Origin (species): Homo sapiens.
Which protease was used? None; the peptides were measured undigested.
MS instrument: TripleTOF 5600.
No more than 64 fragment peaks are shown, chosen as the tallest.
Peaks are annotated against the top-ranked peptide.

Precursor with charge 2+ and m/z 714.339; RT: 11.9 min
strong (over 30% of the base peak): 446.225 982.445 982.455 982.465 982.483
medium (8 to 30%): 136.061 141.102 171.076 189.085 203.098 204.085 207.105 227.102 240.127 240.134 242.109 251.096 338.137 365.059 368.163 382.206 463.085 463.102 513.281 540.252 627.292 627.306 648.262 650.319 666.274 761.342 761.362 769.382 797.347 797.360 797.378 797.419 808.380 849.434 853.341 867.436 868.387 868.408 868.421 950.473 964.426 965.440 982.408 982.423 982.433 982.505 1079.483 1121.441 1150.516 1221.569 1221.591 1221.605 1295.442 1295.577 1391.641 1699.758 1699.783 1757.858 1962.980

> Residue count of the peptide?
Peptide length = 15 residues.

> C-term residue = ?
Threonine [T].

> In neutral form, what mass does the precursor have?
Taking the proton mass 1.00728 off the m/z and then multiplying by 2 gives 1426.663 Da.

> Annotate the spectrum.
446.225 [y_5]; 227.102 [b_2]; 797.360 [b_8]; 868.408 [b_9]; 982.445 [b_10]; 1079.483 [b_11]; 1150.516 [b_12]; 1221.569 [b_13]; 189.085 [y_2-H2O]; 338.137 [b_3-H2O]; 666.274 [b_7-H2O]; 964.426 [b_10-H2O]; 965.440 [b_10-NH3]; 240.134 [internal PAA]

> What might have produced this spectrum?
#1 EPEPSGSIANPAAST, firm

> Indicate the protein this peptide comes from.
Microtubule-associated protein 1B (MAP1B, P46821), residues 10 to 24.